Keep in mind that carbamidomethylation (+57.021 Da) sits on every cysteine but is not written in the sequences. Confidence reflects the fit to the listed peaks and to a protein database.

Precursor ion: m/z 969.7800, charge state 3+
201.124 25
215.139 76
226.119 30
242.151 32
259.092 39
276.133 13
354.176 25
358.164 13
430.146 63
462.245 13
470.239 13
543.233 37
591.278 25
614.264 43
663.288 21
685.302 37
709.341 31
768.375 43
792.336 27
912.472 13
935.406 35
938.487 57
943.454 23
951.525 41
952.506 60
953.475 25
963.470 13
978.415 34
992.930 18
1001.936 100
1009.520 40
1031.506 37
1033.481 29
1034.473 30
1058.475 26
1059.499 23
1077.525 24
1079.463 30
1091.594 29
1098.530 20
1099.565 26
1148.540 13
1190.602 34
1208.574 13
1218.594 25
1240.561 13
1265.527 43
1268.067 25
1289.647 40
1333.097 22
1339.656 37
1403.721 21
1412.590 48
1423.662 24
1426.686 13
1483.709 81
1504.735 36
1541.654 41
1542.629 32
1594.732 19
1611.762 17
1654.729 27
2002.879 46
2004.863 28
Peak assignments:
b3-H2O: 226.119
b5-H2O: 354.176
int(PGGHL): 462.245
y5: 663.288
y6: 792.336
y7: 978.415
y17-H2O^2+: 992.930
y17^2+: 1001.936
y18^2+: 1058.475
y8: 1079.463
b13-NH3: 1098.530
y10: 1265.527
y22^2+: 1268.067
y11: 1412.590
y12: 1541.654
y13: 1654.729
y17: 2002.879
Best match: GSVGAGSFQLPGGHLEFGETWEECAQR selected as M+1
Posterior probability: 90%
Runners-up: none
Modifications: only the fixed ones
Calculated mass: 2905.3090 Da
Intensity explained: 28%
Bonds covered: 11 of 26
Source protein: Nucleotide triphosphate diphosphatase NUDT15 (NUDT15, Q9NV35)
Protein positions: 36-62
Protein's organism: Homo sapiens
Order taken from the database: G1-A5, G6-Q9, P11-H14, G18-E19, E23-R27

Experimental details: The specimen is from Homo sapiens. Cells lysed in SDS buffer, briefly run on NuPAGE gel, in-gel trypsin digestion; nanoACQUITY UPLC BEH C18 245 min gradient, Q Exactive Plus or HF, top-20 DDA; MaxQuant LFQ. The sample: strain: OVISE; material: cultured cells; genotype: ARID1A mutant with tet-inducible wild-type ARID1A; treatment: vehicle (DMSO); time: 96 h; medium: RPMI 1640 with 10% fetal calf serum. Enzyme: trypsin. Which fragmentation method? HCD.